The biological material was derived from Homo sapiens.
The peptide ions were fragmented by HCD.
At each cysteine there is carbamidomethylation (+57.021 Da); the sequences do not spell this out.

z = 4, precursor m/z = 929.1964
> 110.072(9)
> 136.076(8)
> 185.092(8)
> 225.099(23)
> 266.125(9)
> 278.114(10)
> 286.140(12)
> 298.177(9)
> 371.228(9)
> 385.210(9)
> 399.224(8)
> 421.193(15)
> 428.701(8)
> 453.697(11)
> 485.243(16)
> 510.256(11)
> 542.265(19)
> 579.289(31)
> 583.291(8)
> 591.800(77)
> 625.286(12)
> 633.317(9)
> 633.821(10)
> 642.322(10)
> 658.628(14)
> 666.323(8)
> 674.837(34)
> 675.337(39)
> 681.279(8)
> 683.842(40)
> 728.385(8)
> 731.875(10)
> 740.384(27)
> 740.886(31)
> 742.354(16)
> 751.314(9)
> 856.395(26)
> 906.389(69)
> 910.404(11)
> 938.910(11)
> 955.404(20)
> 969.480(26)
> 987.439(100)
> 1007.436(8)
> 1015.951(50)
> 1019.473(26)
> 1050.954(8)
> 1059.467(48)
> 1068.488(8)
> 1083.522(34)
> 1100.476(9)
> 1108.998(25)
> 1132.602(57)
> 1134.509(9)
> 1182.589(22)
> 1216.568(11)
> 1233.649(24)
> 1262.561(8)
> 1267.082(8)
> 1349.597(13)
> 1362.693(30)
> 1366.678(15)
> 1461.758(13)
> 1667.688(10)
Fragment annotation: y3 +HQH 421.193, y5 +ME 681.279, y7 +PQ 906.389, y7^2 453.697, y8 +L 1019.473, y9 +D 1134.509, y11 +GA 1262.561, y12 +S 1349.597, y17^2 938.910, y18^2 +P 987.439, y18^3 658.628, y19^2 +G 1015.951, y20^2 +S 1059.467, y21^2 +V 1108.998, b2 +HS 225.099, b6 579.289, b7 +Y 742.354, b8 +N 856.395, b8^2 428.701, b9 +I 969.480, b9^2 485.243, b10 +N 1083.522, b10^2 542.265, b11 +V 1182.589, b11^2 591.800, b12^2 +T 642.322, y2-H2O 266.125, y19-NH3^2 1007.436, y20-NH3^2 1050.954, y21-NH3^2 1100.476, b11-NH3^2 583.291, b12-H2O^2 633.317, b13-H2O 1366.678, b13-H2O^2 683.842, b14-H2O^2 740.384, int(SP) 185.092, int(YN) 278.114, int(PLS) 298.177, int(PPLSD) 510.256, int(PPLSDD) 625.286, immonium H 110.072, immonium Y 136.076, b12-H2O^2 isotope 633.821, b14-H2O^2 isotope 740.886
Leading candidate: HSPSGIYNINVTTLVSGPPLSDDSGADLPQMEHQH (almost certain, 99%)
PTMs: none
Chemical formula: C159H245N45O56S
Precursor mass error: +3.7 ppm
Explained intensity: 74%
Backbone bonds with an ion: 20 of 34
Protein match: Cyclin-dependent kinase-like 2 (CDKL2, Q92772)
Species: Homo sapiens